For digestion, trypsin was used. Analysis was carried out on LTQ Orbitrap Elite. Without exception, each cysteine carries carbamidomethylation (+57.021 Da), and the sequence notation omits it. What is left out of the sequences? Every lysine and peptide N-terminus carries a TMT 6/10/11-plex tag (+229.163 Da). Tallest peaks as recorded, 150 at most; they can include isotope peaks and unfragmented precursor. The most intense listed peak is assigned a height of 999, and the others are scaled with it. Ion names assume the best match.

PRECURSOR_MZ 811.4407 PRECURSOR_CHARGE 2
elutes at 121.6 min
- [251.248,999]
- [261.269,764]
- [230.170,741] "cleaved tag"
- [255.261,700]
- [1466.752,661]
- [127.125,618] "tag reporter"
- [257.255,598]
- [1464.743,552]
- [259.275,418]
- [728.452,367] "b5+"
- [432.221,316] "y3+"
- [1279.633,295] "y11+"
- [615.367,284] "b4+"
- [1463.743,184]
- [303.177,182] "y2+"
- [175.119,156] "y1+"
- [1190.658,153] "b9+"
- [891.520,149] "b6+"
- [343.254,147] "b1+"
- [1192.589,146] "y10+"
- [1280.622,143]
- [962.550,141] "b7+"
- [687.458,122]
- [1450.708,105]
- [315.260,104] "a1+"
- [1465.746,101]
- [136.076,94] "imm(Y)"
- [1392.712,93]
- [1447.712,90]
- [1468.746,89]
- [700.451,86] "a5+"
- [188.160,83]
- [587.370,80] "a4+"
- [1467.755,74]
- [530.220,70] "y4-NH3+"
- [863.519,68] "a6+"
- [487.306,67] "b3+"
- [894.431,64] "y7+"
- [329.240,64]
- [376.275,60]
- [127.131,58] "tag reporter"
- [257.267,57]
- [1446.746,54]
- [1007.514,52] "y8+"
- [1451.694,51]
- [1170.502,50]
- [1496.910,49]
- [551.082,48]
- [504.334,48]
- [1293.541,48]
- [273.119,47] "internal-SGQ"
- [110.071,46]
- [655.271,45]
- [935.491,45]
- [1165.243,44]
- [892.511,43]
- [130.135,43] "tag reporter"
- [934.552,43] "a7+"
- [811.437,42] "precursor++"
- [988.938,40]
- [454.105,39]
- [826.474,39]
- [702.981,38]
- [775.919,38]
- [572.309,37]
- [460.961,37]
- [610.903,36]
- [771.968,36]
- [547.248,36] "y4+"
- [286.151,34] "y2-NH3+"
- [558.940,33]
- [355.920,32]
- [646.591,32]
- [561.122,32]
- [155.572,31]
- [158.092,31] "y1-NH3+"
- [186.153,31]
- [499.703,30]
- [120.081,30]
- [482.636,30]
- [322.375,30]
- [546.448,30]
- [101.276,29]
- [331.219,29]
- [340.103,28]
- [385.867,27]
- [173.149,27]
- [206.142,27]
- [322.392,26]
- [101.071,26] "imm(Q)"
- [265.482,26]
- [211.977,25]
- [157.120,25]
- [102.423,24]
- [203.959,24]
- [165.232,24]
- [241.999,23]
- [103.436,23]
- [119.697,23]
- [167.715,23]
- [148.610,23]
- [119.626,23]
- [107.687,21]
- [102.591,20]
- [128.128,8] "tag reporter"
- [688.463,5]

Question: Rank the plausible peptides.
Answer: {"LSGQLYAIDEQR": "99%"}